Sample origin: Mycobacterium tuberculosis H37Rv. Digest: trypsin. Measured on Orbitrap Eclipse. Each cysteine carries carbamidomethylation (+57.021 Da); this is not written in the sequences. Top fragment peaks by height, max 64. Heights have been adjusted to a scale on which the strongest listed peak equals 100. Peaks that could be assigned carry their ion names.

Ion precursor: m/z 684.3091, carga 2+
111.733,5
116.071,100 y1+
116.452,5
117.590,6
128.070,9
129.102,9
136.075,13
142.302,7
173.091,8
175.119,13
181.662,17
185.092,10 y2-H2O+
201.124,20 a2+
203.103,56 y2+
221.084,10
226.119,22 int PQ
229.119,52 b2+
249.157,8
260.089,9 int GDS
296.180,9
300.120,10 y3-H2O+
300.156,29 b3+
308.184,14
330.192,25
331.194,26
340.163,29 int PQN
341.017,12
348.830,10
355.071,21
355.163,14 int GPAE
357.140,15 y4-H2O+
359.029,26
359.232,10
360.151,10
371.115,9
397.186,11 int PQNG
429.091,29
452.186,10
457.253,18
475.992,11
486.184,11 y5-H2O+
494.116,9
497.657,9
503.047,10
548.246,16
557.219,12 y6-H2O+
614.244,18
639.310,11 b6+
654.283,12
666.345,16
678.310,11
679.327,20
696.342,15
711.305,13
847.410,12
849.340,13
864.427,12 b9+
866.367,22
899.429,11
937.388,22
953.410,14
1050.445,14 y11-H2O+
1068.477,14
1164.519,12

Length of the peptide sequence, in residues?
It has 14 residues.

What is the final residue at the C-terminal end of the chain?
Proline, written P.

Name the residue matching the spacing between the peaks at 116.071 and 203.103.
Observed 87.032, residue mass 87.032, matched to serine (S).

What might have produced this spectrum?
VEAPQNGPAEGDSP
Estimated confidence: confident